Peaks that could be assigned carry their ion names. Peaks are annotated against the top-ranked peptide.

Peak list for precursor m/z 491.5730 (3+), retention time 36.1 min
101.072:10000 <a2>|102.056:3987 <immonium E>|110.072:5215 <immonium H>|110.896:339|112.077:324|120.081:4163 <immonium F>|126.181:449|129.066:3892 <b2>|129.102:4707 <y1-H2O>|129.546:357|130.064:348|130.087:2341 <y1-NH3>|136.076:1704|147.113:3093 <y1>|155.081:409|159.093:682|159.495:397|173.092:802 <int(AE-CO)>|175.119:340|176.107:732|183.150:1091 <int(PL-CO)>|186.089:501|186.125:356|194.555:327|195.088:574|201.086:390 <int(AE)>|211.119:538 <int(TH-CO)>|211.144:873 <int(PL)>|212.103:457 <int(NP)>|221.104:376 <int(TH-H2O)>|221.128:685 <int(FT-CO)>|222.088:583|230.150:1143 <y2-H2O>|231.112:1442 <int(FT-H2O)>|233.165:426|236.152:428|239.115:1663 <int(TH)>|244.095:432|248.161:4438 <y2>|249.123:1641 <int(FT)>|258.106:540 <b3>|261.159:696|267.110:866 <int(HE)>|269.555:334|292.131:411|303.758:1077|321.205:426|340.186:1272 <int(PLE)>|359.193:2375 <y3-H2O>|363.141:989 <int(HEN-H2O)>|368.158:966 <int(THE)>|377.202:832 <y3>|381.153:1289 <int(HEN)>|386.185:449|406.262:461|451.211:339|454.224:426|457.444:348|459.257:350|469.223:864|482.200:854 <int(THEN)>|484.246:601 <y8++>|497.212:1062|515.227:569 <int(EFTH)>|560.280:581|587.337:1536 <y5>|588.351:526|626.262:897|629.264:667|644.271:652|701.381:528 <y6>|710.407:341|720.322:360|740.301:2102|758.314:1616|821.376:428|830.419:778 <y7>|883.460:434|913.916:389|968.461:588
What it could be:
  GAEFTHENPLETK 0.99
Elemental formula: C64H97N17O23 | Mass error: +1.9 ppm | Order not shown by the fragments: G1-A2, F4-T5, P9-L10

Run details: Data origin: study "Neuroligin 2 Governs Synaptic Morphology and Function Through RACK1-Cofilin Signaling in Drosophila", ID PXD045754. The sample analysed here came from Drosophila melanogaster. The sample: extract: affinity pull-down. The proteins had been digested by trypsin. Acquisition details: instrument Q Exactive, fragmentation HCD.